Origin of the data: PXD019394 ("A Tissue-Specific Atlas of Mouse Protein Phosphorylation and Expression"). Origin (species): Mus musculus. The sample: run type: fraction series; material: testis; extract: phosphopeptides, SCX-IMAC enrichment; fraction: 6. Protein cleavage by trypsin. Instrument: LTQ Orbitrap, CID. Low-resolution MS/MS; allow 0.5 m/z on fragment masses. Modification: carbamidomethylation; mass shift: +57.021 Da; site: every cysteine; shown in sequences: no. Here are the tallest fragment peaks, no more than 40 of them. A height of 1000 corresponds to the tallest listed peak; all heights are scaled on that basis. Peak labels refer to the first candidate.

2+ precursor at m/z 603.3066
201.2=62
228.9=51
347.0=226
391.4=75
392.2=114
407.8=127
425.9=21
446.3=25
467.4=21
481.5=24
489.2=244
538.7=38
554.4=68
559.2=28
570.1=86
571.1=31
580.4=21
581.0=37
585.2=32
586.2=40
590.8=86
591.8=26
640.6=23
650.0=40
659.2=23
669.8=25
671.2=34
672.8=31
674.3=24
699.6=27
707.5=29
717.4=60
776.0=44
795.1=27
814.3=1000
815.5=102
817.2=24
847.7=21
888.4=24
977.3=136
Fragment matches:
a2 201.2
b3 392.2
y7^2 407.8
b4 or y4 489.2
y7 814.3
y7 13C 815.5
y8 977.3
Ranking:
1. DLYPEVNDIK, fairly confident, 90%
Modified residues: none; Mass error: +0.9 ppm; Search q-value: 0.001; Source protein: Cation channel sperm-associated auxiliary subunit beta (Catsperb, A2RTF1); Residues: 174-183; Neutral mass: 1204.599 Da; Order not fixed by the main ion series: D1-L2, P4-K10